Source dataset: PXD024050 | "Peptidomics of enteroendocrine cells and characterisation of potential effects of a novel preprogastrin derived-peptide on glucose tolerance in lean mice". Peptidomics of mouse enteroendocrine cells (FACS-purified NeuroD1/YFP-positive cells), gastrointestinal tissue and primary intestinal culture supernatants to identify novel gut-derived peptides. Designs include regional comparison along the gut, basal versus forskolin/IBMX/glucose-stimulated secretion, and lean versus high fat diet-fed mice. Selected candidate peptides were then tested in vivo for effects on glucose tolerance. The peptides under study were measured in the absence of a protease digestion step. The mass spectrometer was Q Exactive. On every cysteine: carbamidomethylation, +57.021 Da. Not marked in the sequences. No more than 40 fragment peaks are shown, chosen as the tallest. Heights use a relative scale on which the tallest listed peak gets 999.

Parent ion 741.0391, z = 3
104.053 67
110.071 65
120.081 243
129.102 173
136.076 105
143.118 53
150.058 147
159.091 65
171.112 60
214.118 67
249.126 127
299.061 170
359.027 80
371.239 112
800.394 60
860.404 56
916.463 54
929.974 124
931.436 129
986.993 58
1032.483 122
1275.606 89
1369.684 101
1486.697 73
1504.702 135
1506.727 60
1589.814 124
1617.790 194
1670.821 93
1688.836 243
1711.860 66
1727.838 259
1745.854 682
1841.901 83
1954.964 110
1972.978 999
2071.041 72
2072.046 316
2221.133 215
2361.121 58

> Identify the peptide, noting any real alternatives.
FNDAQRQATKDAGTIAGLNVM
Certainty: very strong, 99%

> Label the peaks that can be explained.
  104.053 imm. M
  120.081 imm. F
  143.118 internal GL-CO
  150.058 y1
  171.112 internal GL
  214.118 internal NV
  249.126 y2
  800.394 b15-H2O^2+
  860.404 b7
  929.974 b18^2+
  931.436 b8
  986.993 b19^2+
  1032.483 b9
  1275.606 b11
  1486.697 b14-H2O
  1504.702 b14
  1617.790 b15
  1670.821 b16-H2O
  1688.836 b16
  1727.838 b17-H2O
  1745.854 b17
  1841.901 b18-NH3
  1954.964 b19-H2O
  1972.978 b19
  2072.046 b20

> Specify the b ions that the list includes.
b7, b8, b9, b11, b14, b15, b16, b17, b18, b19 and b20.